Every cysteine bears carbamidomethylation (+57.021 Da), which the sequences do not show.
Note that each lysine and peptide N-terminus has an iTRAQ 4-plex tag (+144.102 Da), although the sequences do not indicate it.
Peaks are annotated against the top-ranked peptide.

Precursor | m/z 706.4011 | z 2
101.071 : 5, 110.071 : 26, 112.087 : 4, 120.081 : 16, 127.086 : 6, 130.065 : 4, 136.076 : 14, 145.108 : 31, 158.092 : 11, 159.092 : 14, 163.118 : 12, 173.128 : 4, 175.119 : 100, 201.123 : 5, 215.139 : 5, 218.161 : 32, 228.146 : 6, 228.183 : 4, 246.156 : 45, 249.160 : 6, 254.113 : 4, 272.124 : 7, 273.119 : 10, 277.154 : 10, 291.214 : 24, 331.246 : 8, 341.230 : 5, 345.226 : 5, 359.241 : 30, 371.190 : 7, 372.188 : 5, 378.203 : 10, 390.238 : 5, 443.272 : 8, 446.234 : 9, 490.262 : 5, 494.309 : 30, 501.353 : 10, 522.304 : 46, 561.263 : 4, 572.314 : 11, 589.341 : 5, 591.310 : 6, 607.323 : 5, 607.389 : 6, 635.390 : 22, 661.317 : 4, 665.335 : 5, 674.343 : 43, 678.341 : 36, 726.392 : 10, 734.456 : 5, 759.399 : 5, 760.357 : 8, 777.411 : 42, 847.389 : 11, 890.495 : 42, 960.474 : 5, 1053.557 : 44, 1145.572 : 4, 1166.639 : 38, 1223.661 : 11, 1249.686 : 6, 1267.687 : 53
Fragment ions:
mz,ion
175.119,y1
490.262,y4
591.310,y5
678.341,y6
777.411,y7
890.495,y8
1053.557,y9
1166.639,y10
246.156,b1
359.241,b2
522.304,b3
635.390,b4
734.456,b5
158.092,y1-17
273.119,y2-17
372.188,y3-17
661.317,y6-17
759.399,y7-18
341.230,b2-18
218.161,a1
331.246,a2
494.309,a3
607.389,a4
173.128,int. TV-28
201.123,int. TV
249.160,int. LY-28
277.154,int. LY
390.238,int. LYL
112.087,imm. R-17
136.076,imm. Y
145.108,tag ion
First choice: TLYLVSTTVDR
Estimated confidence: 0.99
Also possible: n/a
Modified residues: only the fixed ones; Molecular formula: C60[13C]3H106N15[15N]O20; Calculated monoisotopic mass: 1410.7840 Da; Precursor mass error: +2.6 ppm; Explained intensity: 64%; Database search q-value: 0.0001; Source protein: Maestro heat-like repeat-containing protein family member 1 (Mroh1, E0CZ22); Species: Mus musculus; Measured neutral mass: 1410.788 Da; Residues whose order the peaks leave open: T8-D10

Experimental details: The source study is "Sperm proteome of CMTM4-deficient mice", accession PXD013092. Organism of origin: Mus musculus. Sample details: material: sperm; itraq mix: Cmtm4 knockout and wild type. The protein sample was treated with trypsin for digestion. The instrument used was Q Exactive.